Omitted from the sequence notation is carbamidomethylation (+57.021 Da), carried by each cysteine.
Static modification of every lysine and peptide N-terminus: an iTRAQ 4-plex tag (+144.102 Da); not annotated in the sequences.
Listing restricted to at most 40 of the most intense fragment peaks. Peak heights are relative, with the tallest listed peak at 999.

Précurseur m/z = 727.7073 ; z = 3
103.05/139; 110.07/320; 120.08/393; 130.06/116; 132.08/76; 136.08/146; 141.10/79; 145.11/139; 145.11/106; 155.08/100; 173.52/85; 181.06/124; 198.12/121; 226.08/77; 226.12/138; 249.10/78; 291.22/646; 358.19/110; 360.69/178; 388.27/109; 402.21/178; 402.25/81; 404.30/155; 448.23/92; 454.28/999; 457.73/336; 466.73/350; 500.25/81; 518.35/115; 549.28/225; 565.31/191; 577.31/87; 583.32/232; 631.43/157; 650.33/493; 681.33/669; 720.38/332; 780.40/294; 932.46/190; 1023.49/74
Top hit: STSFNVQDLLPDHEYK [secure, 99%]
Molecular formula: C92[13C]6H149N23[15N]2O31; Calculated monoisotopic mass: 2180.0993 Da; Mass error: +0.3 ppm; Source protein: Myosin light chain kinase, smooth muscle (MYLK, Q15746); Organism: Homo sapiens; Neutral mass: 2180.100 Da
Annotation:
* 110.07 = immonium H
* 120.08 = immonium F
* 136.08 = immonium Y
* 291.22 = y1+
* 360.69 = y4++
* 402.21 = b3-H2O+
* 454.28 = y2+
* 457.73 = y6-H2O++
* 466.73 = y6++
* 549.28 = b4-H2O+
* 565.31 = y3-H2O+
* 583.32 = y3+
* 681.33 = b5+
* 720.38 = y4+
* 780.40 = b6+
* 932.46 = y6+
* 1023.49 = b8+

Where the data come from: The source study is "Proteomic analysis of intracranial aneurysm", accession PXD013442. Sample origin: Homo sapiens. Conditions of this sample: material: brain vessel tissue; groups in itraq mix: control and three intracranial aneurysm subgroups (pooled). Digestion: trypsin. Setup: LTQ Orbitrap, HCD.